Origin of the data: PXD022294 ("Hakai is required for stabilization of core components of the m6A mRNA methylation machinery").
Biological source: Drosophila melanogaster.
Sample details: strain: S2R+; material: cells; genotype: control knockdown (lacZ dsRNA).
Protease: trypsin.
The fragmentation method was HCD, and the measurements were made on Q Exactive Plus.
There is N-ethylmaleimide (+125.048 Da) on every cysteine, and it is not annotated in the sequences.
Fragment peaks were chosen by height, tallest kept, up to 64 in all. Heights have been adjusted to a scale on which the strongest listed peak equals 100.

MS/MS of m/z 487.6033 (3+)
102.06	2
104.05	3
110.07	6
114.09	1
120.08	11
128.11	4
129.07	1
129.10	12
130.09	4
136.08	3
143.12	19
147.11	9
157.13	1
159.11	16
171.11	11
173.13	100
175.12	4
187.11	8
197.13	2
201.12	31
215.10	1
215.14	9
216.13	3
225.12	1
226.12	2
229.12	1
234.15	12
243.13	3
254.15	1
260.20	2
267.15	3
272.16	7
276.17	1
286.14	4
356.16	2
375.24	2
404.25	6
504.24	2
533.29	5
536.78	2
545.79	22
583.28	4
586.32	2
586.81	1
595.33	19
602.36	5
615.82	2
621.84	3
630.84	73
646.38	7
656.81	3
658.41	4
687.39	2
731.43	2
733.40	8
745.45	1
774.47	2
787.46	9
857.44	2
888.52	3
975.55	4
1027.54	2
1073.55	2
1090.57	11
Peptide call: SLAVDSNKLEGLSK
Confidence: 99%
Other candidates: none found
Modifications: none; Theoretical neutral mass: 1459.7882 Da; Protein match: Eukaryotic translation initiation factor 4G1, isoform B (eIF4G1, A8DZ29); Location: 1367-1380; Organism: Drosophila melanogaster; Precursor neutral mass: 1459.788 Da; Residues whose order the peaks leave open: G11-L12
Fragment annotation: 102.06: imm(E); 129.10: y1-H2O; 130.09: y1-NH3; 143.12: int AV-CO; 147.11: y1; 171.11: int AV; 173.13: a2; 187.11: int VD-CO; 201.12: b2; 215.10: int VD; 215.14: int LE-CO; 216.13: y2-H2O; 225.12: int LE-H2O; 234.15: y2; 243.13: int LE; 254.15: b3-H2O; 267.15: y5^2; 272.16: b3; 286.14: int AVD; 404.25: y4; 533.29: y5; 536.78: y10-H2O^2; 545.79: y10^2; 586.32: y11-H2O^2; 586.81: y11-NH3^2; 595.33: y11^2; 621.84: y12-H2O^2; 630.84: y12^2; 646.38: y6; 687.39: y13^2; 774.47: y7; 888.52: y8; 975.55: y9; 1073.55: y10-NH3; 1090.57: y10